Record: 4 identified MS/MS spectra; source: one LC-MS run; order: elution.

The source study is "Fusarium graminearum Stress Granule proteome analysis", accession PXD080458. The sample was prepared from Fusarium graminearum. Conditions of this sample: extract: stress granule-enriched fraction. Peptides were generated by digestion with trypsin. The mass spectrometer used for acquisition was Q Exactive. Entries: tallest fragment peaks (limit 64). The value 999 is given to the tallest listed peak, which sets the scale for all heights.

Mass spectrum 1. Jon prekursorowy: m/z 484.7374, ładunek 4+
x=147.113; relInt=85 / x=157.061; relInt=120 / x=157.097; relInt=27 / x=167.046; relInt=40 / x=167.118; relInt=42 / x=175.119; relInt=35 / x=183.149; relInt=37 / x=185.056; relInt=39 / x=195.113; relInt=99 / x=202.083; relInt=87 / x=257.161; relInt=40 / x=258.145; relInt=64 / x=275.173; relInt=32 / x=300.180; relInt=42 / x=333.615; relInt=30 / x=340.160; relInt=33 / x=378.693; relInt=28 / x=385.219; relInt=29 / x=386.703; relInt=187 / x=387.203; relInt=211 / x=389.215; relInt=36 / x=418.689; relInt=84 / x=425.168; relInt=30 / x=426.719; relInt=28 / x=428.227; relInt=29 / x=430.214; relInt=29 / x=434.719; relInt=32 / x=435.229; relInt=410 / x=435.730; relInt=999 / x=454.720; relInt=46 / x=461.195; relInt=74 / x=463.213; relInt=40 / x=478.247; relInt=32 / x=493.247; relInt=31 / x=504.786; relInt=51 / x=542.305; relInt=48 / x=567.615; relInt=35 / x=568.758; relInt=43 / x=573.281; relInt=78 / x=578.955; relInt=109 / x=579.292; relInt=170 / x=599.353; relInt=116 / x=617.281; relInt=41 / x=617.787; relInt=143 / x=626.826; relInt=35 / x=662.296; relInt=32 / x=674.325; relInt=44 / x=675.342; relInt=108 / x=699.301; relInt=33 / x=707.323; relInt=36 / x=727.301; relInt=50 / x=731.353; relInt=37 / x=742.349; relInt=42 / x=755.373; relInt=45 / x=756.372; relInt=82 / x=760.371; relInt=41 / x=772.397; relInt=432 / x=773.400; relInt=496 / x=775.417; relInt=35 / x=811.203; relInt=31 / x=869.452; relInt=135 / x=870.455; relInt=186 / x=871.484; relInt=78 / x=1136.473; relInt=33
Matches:
#1 SNPDRDNEHGSKPLNQK: strong, 90%
Modifications: none; Monoisotopic mass: 1934.9195 Da
Matched peaks:
x=147.113; relInt=85; label=y1 / x=157.061; relInt=120; label=? / x=157.097; relInt=27; label=? / x=167.046; relInt=40; label=? / x=167.118; relInt=42; label=? / x=175.119; relInt=35; label=? / x=183.149; relInt=37; label=? / x=185.056; relInt=39; label=b2-NH3 / x=195.113; relInt=99; label=y3²⁺ / x=202.083; relInt=87; label=b2 / x=257.161; relInt=40; label=y2-H2O / x=258.145; relInt=64; label=y2-NH3 / x=275.173; relInt=32; label=y2 / x=300.180; relInt=42; label=y5²⁺ / x=333.615; relInt=30; label=? / x=340.160; relInt=33; label=? / x=378.693; relInt=28; label=? / x=385.219; relInt=29; label=? / x=386.703; relInt=187; label=? / x=387.203; relInt=211; label=? / x=389.215; relInt=36; label=y3 / x=418.689; relInt=84; label=? / x=425.168; relInt=30; label=? / x=426.719; relInt=28; label=? / x=428.227; relInt=29; label=? / x=430.214; relInt=29; label=? / x=434.719; relInt=32; label=? / x=435.229; relInt=410; label=? / x=435.730; relInt=999; label=? / x=454.720; relInt=46; label=? / x=461.195; relInt=74; label=? / x=463.213; relInt=40; label=? / x=478.247; relInt=32; label=? / x=493.247; relInt=31; label=? / x=504.786; relInt=51; label=y9²⁺ / x=542.305; relInt=48; label=? / x=567.615; relInt=35; label=? / x=568.758; relInt=43; label=? / x=573.281; relInt=78; label=? / x=578.955; relInt=109; label=y15³⁺ / x=579.292; relInt=170; label=y15³⁺ 13C / x=599.353; relInt=116; label=y5 / x=617.281; relInt=41; label=? / x=617.787; relInt=143; label=? / x=626.826; relInt=35; label=? / x=662.296; relInt=32; label=? / x=674.325; relInt=44; label=? / x=675.342; relInt=108; label=? / x=699.301; relInt=33; label=? / x=707.323; relInt=36; label=? / x=727.301; relInt=50; label=? / x=731.353; relInt=37; label=? / x=742.349; relInt=42; label=? / x=755.373; relInt=45; label=? / x=756.372; relInt=82; label=? / x=760.371; relInt=41; label=? / x=772.397; relInt=432; label=? / x=773.400; relInt=496; label=? / x=775.417; relInt=35; label=? / x=811.203; relInt=31; label=? / x=869.452; relInt=135; label=? / x=870.455; relInt=186; label=? / x=871.484; relInt=78; label=? / x=1136.473; relInt=33; label=?

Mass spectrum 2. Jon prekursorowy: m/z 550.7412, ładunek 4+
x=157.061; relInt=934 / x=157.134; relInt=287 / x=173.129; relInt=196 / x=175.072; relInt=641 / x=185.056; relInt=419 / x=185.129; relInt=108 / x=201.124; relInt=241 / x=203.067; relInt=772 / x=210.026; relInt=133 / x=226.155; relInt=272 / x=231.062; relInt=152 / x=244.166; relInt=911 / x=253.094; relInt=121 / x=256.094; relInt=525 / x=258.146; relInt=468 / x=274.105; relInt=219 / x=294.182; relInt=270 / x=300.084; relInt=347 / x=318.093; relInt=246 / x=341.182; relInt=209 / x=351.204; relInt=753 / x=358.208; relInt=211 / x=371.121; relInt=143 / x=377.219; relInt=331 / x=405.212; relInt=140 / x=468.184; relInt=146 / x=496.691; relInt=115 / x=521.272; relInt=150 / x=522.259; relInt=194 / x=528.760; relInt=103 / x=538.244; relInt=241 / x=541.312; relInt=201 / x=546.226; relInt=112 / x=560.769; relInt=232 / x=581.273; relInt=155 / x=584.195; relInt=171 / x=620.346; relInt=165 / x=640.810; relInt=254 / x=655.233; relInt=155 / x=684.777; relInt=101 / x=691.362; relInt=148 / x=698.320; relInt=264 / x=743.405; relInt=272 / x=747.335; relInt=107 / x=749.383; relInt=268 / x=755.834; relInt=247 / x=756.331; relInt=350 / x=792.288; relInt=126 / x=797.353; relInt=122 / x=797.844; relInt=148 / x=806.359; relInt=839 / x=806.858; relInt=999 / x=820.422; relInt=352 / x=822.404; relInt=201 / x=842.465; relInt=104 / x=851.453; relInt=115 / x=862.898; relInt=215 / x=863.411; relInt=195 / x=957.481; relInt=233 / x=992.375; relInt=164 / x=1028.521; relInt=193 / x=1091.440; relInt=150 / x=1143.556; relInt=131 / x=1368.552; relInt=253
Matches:
#1 SDDSAITDDHDAHAEVYNPK: very strong, 99%
Modifications: none; Monoisotopic mass: 2198.9352 Da
Matched peaks:
x=157.061; relInt=934; label=? / x=157.134; relInt=287; label=internal-AI-CO / x=173.129; relInt=196; label=? / x=175.072; relInt=641; label=a2 / x=185.056; relInt=419; label=b2-H2O / x=185.129; relInt=108; label=internal-AI / x=201.124; relInt=241; label=? / x=203.067; relInt=772; label=b2 / x=210.026; relInt=133; label=? / x=226.155; relInt=272; label=y2-H2O / x=231.062; relInt=152; label=internal-DD / x=244.166; relInt=911; label=y2 / x=253.094; relInt=121; label=internal-DH / x=256.094; relInt=525; label=internal-DSA-H2O / x=258.146; relInt=468; label=? / x=274.105; relInt=219; label=internal-DSA / x=294.182; relInt=270; label=? / x=300.084; relInt=347; label=b3-H2O / x=318.093; relInt=246; label=b3 / x=341.182; relInt=209; label=y3-NH3 / x=351.204; relInt=753; label=? / x=358.208; relInt=211; label=y3 / x=371.121; relInt=143; label=? / x=377.219; relInt=331; label=? / x=405.212; relInt=140; label=? / x=468.184; relInt=146; label=? / x=496.691; relInt=115; label=? / x=521.272; relInt=150; label=y4 / x=522.259; relInt=194; label=? / x=528.760; relInt=103; label=? / x=538.244; relInt=241; label=? / x=541.312; relInt=201; label=? / x=546.226; relInt=112; label=? / x=560.769; relInt=232; label=? / x=581.273; relInt=155; label=? / x=584.195; relInt=171; label=? / x=620.346; relInt=165; label=y5 / x=640.810; relInt=254; label=y11²⁺ / x=655.233; relInt=155; label=? / x=684.777; relInt=101; label=? / x=691.362; relInt=148; label=? / x=698.320; relInt=264; label=y12²⁺ / x=743.405; relInt=272; label=? / x=747.335; relInt=107; label=? / x=749.383; relInt=268; label=y6 / x=755.834; relInt=247; label=y13²⁺ / x=756.331; relInt=350; label=y13²⁺ 13C / x=792.288; relInt=126; label=? / x=797.353; relInt=122; label=y14-H2O²⁺ / x=797.844; relInt=148; label=y14-NH3²⁺ / x=806.359; relInt=839; label=y14²⁺ / x=806.858; relInt=999; label=y14²⁺ 13C / x=820.422; relInt=352; label=y7 / x=822.404; relInt=201; label=? / x=842.465; relInt=104; label=? / x=851.453; relInt=115; label=? / x=862.898; relInt=215; label=y15²⁺ / x=863.411; relInt=195; label=? / x=957.481; relInt=233; label=y8 / x=992.375; relInt=164; label=? / x=1028.521; relInt=193; label=y9 / x=1091.440; relInt=150; label=? / x=1143.556; relInt=131; label=y10 / x=1368.552; relInt=253; label=?

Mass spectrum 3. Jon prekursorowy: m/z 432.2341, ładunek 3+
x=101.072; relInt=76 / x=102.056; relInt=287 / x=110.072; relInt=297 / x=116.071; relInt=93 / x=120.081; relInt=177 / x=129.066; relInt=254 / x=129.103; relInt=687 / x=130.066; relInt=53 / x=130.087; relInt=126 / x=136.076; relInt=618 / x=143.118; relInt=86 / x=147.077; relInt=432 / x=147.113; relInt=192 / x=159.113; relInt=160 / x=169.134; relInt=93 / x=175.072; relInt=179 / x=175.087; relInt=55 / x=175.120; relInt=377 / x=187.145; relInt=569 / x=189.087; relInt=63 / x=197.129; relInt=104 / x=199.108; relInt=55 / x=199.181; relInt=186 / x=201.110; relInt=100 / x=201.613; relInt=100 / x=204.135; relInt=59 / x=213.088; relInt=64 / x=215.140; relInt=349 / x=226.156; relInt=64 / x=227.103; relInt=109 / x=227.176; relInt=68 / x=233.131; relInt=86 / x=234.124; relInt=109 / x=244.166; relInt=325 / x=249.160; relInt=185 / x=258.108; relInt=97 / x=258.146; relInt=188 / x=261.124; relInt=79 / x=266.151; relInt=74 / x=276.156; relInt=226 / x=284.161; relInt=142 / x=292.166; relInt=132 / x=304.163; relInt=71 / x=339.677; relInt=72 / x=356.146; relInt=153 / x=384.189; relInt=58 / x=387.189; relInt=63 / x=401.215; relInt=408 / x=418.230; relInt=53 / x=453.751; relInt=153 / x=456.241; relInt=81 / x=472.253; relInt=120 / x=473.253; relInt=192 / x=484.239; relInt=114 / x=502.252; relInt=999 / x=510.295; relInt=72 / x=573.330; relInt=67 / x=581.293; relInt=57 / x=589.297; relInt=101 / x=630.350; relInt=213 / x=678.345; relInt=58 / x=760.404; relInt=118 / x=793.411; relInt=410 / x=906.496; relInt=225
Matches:
#1 SSTLIYKPEEK: very strong, 99%
Modifications: none; Monoisotopic mass: 1293.6816 Da
Matched peaks:
x=101.072; relInt=76; label=? / x=102.056; relInt=287; label=imm. E / x=110.072; relInt=297; label=? / x=116.071; relInt=93; label=? / x=120.081; relInt=177; label=? / x=129.066; relInt=254; label=? / x=129.103; relInt=687; label=y1-H2O / x=130.066; relInt=53; label=y2-NH3²⁺ / x=130.087; relInt=126; label=y1-NH3 / x=136.076; relInt=618; label=imm. Y / x=143.118; relInt=86; label=? / x=147.077; relInt=432; label=a2 / x=147.113; relInt=192; label=y1 / x=159.113; relInt=160; label=? / x=169.134; relInt=93; label=? / x=175.072; relInt=179; label=b2 / x=175.087; relInt=55; label=? / x=175.120; relInt=377; label=? / x=187.145; relInt=569; label=? / x=189.087; relInt=63; label=? / x=197.129; relInt=104; label=? / x=199.108; relInt=55; label=? / x=199.181; relInt=186; label=? / x=201.110; relInt=100; label=? / x=201.613; relInt=100; label=? / x=204.135; relInt=59; label=? / x=213.088; relInt=64; label=? / x=215.140; relInt=349; label=? / x=226.156; relInt=64; label=? / x=227.103; relInt=109; label=? / x=227.176; relInt=68; label=? / x=233.131; relInt=86; label=? / x=234.124; relInt=109; label=? / x=244.166; relInt=325; label=? / x=249.160; relInt=185; label=? / x=258.108; relInt=97; label=b3-H2O / x=258.146; relInt=188; label=y2-H2O / x=261.124; relInt=79; label=? / x=266.151; relInt=74; label=? / x=276.156; relInt=226; label=y2 / x=284.161; relInt=142; label=? / x=292.166; relInt=132; label=? / x=304.163; relInt=71; label=? / x=339.677; relInt=72; label=? / x=356.146; relInt=153; label=internal-PEE / x=384.189; relInt=58; label=? / x=387.189; relInt=63; label=y3-H2O / x=401.215; relInt=408; label=? / x=418.230; relInt=53; label=? / x=453.751; relInt=153; label=y7²⁺ / x=456.241; relInt=81; label=? / x=472.253; relInt=120; label=? / x=473.253; relInt=192; label=? / x=484.239; relInt=114; label=y4-H2O / x=502.252; relInt=999; label=y4 / x=510.295; relInt=72; label=y8²⁺ / x=573.330; relInt=67; label=? / x=581.293; relInt=57; label=? / x=589.297; relInt=101; label=? / x=630.350; relInt=213; label=y5 / x=678.345; relInt=58; label=? / x=760.404; relInt=118; label=? / x=793.411; relInt=410; label=y6 / x=906.496; relInt=225; label=y7

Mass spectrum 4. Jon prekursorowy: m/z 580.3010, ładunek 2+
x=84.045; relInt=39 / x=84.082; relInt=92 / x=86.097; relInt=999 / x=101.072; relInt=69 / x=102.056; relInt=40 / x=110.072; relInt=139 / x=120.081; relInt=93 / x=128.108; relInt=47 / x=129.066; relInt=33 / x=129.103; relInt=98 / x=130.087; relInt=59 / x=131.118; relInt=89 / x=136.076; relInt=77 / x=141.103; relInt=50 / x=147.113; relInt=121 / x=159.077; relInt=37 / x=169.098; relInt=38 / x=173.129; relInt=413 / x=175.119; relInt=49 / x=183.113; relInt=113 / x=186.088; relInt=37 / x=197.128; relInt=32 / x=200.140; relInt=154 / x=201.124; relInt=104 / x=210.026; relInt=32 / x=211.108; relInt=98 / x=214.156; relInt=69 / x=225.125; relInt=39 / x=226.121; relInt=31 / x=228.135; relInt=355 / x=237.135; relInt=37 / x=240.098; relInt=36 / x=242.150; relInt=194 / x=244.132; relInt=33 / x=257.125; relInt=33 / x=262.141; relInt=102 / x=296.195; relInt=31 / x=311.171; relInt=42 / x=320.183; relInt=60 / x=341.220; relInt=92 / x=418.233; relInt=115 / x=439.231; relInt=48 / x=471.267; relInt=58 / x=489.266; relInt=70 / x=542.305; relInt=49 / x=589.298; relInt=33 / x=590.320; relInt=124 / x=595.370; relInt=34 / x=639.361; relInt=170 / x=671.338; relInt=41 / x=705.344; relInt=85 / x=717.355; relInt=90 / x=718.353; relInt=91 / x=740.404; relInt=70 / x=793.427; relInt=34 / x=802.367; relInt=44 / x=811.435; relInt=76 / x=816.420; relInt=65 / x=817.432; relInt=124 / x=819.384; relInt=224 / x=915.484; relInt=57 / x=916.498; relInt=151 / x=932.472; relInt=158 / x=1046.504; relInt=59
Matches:
#1 INLNDTAGVDK: very strong, 99%
Modifications: none; Monoisotopic mass: 1158.5881 Da
Matched peaks:
x=84.045; relInt=39; label=? / x=84.082; relInt=92; label=imm. K-NH3 / x=86.097; relInt=999; label=imm. L/I / x=101.072; relInt=69; label=internal-AG-CO / x=102.056; relInt=40; label=? / x=110.072; relInt=139; label=? / x=120.081; relInt=93; label=? / x=128.108; relInt=47; label=? / x=129.066; relInt=33; label=internal-AG / x=129.103; relInt=98; label=y1-H2O / x=130.087; relInt=59; label=y1-NH3 / x=131.118; relInt=89; label=? / x=136.076; relInt=77; label=? / x=141.103; relInt=50; label=? / x=147.113; relInt=121; label=y1 / x=159.077; relInt=37; label=? / x=169.098; relInt=38; label=? / x=173.129; relInt=413; label=? / x=175.119; relInt=49; label=? / x=183.113; relInt=113; label=? / x=186.088; relInt=37; label=? / x=197.128; relInt=32; label=? / x=200.140; relInt=154; label=a2 / x=201.124; relInt=104; label=? / x=210.026; relInt=32; label=? / x=211.108; relInt=98; label=b2-NH3 / x=214.156; relInt=69; label=? / x=225.125; relInt=39; label=? / x=226.121; relInt=31; label=? / x=228.135; relInt=355; label=b2 / x=237.135; relInt=37; label=? / x=240.098; relInt=36; label=? / x=242.150; relInt=194; label=? / x=244.132; relInt=33; label=y2-H2O / x=257.125; relInt=33; label=? / x=262.141; relInt=102; label=y2 / x=296.195; relInt=31; label=? / x=311.171; relInt=42; label=? / x=320.183; relInt=60; label=? / x=341.220; relInt=92; label=b3 / x=418.233; relInt=115; label=y4 / x=439.231; relInt=48; label=? / x=471.267; relInt=58; label=? / x=489.266; relInt=70; label=y5 / x=542.305; relInt=49; label=? / x=589.298; relInt=33; label=? / x=590.320; relInt=124; label=y6 / x=595.370; relInt=34; label=? / x=639.361; relInt=170; label=? / x=671.338; relInt=41; label=b6 / x=705.344; relInt=85; label=y7 / x=717.355; relInt=90; label=? / x=718.353; relInt=91; label=? / x=740.404; relInt=70; label=? / x=793.427; relInt=34; label=? / x=802.367; relInt=44; label=y8-NH3 / x=811.435; relInt=76; label=? / x=816.420; relInt=65; label=? / x=817.432; relInt=124; label=? / x=819.384; relInt=224; label=y8 / x=915.484; relInt=57; label=? / x=916.498; relInt=151; label=? / x=932.472; relInt=158; label=y9 / x=1046.504; relInt=59; label=y10